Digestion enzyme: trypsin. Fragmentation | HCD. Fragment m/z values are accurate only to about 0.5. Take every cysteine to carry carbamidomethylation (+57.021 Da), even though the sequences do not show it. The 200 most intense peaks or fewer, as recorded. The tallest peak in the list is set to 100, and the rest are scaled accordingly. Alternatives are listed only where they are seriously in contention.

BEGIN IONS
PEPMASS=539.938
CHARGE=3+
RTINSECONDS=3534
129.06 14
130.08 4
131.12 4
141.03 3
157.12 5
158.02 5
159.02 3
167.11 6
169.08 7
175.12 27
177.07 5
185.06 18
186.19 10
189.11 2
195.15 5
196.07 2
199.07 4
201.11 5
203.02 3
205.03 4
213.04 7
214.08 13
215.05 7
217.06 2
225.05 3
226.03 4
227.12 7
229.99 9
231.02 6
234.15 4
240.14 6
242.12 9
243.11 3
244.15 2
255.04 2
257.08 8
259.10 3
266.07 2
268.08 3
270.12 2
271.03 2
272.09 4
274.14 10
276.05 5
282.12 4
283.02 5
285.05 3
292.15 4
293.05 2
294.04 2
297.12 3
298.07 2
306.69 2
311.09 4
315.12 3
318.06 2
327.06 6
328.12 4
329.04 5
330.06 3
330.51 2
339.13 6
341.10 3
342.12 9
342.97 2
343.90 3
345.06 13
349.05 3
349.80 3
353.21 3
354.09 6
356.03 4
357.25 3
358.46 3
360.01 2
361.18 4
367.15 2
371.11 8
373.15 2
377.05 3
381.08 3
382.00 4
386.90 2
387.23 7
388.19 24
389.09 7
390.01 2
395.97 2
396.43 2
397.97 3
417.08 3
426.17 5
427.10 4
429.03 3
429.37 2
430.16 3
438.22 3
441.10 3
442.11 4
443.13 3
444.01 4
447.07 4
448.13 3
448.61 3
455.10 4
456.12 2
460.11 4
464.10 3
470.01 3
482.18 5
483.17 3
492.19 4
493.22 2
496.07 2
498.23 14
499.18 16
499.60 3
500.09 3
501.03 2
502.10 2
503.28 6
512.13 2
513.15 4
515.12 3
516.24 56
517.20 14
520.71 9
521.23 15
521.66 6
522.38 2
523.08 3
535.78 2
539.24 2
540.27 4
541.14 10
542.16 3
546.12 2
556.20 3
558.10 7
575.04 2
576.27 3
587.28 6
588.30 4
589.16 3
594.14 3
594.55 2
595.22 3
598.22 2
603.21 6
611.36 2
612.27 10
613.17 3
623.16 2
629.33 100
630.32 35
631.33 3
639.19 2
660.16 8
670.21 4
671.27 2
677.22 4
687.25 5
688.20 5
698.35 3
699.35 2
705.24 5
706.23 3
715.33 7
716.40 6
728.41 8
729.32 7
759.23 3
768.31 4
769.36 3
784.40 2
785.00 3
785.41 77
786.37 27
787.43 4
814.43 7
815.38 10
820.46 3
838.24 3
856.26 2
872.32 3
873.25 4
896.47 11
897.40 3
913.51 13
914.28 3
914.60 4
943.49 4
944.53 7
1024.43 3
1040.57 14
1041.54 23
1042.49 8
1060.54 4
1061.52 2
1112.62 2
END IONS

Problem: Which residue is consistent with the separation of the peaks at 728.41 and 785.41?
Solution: Taking the difference yields 57.00, in agreement with glycine (G), residue mass 57.02.

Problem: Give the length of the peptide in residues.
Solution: 14 residues.

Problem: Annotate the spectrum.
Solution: 175.12 is y1, 274.14 is y2, 388.19 is y3, 516.24 is y4, 629.33 is y5, 728.41 is y6, 785.41 is y7, 913.51 is y8, 1060.54 is y9, 705.24 is b6, 257.08 is y2-NH3, 498.23 is y4-H2O, 499.18 is y4-NH3, 612.27 is y5-NH3, 896.47 is y8-NH3, 815.38 is b7-H2O, 389.09 is y3 isotope, 517.20 is y4 isotope, 613.17 is y5-NH3 isotope, 630.32 is y5 isotope, 706.23 is b6 isotope, 786.37 is y7 isotope, 897.40 is y8-NH3 isotope, 1061.52 is y9 isotope

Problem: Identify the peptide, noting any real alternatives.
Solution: DVNDNFQGVLQNVR 0.99

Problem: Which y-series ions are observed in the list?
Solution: y1, y2, y3, y4, y5, y6, y7, y8 and y9.